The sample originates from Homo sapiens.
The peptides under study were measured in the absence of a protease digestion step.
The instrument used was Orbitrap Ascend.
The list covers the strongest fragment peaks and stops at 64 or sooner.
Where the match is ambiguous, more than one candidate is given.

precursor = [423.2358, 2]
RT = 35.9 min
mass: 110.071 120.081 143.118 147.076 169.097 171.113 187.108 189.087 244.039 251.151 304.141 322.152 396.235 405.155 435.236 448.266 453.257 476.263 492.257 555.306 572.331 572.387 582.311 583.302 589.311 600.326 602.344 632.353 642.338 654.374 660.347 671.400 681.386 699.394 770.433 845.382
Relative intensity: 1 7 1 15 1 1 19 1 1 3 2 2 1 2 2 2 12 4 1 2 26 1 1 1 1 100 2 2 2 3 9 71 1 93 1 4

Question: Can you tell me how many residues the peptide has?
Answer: The peptide has 9 residues.

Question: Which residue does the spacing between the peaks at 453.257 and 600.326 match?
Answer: The distance between the peaks is 147.069, which fits the residue mass of phenylalanine (F), 147.068.

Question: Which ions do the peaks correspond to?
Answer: 147.08 = y2, 396.24 = b4, 453.26 = b5, 600.33 = b6, 699.39 = b7, 770.43 = b8, 582.31 = b6-H2O, 583.30 = b6-NH3, 681.39 = b7-H2O, 572.33 = a6, 671.40 = a7, 143.12 = int VA-CO, 169.10 = int PA, 171.11 = int VA, 120.08 = immonium F

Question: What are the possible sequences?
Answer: RPAAGFVAG
Match probability: 99%

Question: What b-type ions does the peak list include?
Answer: b4, b5, b6, b7 and b8.

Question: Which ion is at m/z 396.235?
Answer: At m/z 396.235 the ion is b4, which denotes the first 4 residues (RPAA), charge 1+.

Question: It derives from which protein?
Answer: Monocarboxylate transporter 4 (SLC16A3, O15427), residues 278 to 286.